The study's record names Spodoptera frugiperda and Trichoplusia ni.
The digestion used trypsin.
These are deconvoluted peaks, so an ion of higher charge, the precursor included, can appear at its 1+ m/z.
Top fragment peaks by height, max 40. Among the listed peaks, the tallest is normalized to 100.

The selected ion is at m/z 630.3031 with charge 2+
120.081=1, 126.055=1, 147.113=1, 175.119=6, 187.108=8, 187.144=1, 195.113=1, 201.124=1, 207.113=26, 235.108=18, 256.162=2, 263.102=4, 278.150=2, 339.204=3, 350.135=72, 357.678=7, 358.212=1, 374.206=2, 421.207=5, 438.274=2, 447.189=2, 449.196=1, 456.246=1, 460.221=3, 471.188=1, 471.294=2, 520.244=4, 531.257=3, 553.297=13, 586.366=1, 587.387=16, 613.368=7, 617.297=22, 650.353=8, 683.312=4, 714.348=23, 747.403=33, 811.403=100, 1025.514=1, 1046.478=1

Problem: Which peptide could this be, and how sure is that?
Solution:
  SFDVPPPPM[Oxidation]EK, firm, 99%

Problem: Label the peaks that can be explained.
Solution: {"y1": 147.113, "y4": 520.244, "y5": 617.297, "y6": 714.348, "y6^2+": 357.678, "y7": 811.403, "b2": 235.108, "b3": 350.135, "y4-64": 456.246, "y5-64": 553.297, "y6-64": 650.353, "y7-64": 747.403, "a2": 207.113, "PP internal": 195.113, "FD internal": 263.102, "PPM[Oxidation]E internal": 471.188, "imm(F)": 120.081}

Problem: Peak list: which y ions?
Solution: y1, y4, y5, y6 and y7.